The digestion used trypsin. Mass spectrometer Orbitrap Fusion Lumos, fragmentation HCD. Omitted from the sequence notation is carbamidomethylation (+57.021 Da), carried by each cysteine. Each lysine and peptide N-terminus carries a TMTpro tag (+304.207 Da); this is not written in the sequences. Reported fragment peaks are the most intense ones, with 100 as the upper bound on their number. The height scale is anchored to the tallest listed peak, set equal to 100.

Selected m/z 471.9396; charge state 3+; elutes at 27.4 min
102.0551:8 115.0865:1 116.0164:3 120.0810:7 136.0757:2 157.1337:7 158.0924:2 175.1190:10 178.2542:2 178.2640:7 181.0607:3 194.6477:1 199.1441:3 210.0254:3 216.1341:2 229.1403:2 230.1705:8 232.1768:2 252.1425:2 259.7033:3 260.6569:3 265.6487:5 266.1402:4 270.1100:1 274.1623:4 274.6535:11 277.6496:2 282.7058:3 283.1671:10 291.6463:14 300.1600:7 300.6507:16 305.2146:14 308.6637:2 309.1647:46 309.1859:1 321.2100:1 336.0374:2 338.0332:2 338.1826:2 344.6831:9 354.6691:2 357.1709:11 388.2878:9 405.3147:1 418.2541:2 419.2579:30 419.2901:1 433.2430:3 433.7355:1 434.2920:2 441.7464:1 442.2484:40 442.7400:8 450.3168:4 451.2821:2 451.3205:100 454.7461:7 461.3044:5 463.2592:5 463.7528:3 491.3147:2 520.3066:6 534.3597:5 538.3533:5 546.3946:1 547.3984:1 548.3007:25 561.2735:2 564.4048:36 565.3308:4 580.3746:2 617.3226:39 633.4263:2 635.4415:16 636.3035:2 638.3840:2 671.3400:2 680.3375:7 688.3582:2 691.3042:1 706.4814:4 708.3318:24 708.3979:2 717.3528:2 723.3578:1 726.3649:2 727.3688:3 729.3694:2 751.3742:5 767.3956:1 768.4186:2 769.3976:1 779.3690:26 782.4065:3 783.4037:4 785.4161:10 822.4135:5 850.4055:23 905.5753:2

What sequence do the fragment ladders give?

The precursor, m/z 471.9396 with charge state 3+, has neutral mass 1412.797 Da.

Beginning at water plus a proton (19.018), read the y ions from the C-terminus:
y1 451.3205: +432.3027 = K(+304.21)
y2 564.4048: +113.0843 = L/I
y3 635.4415: +71.0367 = A
y4 706.4814: +71.0399 = A
Remainder from the last y ion to MH+: 707.32 = residues left unassigned

b ions, from the N-terminus, starting at a proton (1.007):
b1 419.2579: +418.2506 = N with the terminal +304.21
b2 548.3007: +129.0428 = E
b3 708.3318: +160.0311 = C(+57.02)
b4 779.3690: +71.0372 = A
b5 850.4055: +71.0365 = A
Gap between the last b ion and the whole peptide (MH+, less water): 545.39 = perhaps K(+304.21) + L/I (order unknown)

So the match is NECAAIK, and its mass works out to 1412.794 Da. Telling L from I takes more than these masses.

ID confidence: very strong, 99%
Ion assignments: imm E (102.0551); y2++ (282.7058); intact tag (305.2146); b1+ (419.2579); y1-NH3+ (434.2920); y1+ (451.3205); a2+ (520.3066); y2-H2O+ (546.3946); b2+ (548.3007); y2+ (564.4048); y3+ (635.4415); a3+ (680.3375); b3-NH3+ (691.3042); y4+ (706.4814); b3+ (708.3318); a4+ (751.3742); b4+ (779.3690); a5+ (822.4135); b5+ (850.4055)